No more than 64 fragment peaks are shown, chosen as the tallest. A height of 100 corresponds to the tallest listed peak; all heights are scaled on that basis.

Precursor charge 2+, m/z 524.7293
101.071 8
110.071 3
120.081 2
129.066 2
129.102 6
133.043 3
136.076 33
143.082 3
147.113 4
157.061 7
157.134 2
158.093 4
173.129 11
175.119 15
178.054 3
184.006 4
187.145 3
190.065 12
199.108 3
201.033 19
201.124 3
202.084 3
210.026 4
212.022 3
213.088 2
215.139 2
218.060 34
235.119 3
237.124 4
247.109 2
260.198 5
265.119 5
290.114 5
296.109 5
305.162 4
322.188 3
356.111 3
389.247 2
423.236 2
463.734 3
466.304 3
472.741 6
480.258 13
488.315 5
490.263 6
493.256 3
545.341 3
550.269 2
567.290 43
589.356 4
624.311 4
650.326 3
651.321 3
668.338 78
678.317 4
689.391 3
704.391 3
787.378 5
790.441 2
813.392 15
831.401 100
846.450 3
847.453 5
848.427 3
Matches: {"GC[Carbamidomethyl]YTSGTFR": "99%"}
Chemical formula: C44H65N13O15S; Theoretical neutral mass: 1047.4444 Da; Error: -0.3 ppm; Share of listed intensity explained: 67%; Bond coverage: 7 of 8; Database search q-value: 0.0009; Source protein: DNA replication licensing factor MCM3 (Mcm3, P25206); Protein positions: 249-257; Precursor neutral mass: 1047.444 Da; Order not fixed by the main ion series: G1-C2
Ions assigned: {"imm. F": 120.08, "imm. C(cam)": 133.04, "imm. Y": 136.08, "y1-NH3": 158.09, "y1": 175.12, "a2": 190.07, "b2": 218.06, "int. YT-CO": 237.12, "int. YT-H2O": 247.11, "int. YT": 265.12, "y2-NH3": 305.16, "y2": 322.19, "y3": 423.24, "y4": 480.26, "y5-NH3": 550.27, "y5": 567.29, "y6-H2O": 650.33, "y6": 668.34, "y7-H2O": 813.39, "y7": 831.40}

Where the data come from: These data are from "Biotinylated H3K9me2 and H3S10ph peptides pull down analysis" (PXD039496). Sample: Mus musculus. Digested with trypsin. Note that the instrument was Orbitrap Fusion Lumos. Where isotope peaks gave a fragment's charge, it was converted to its singly charged m/z.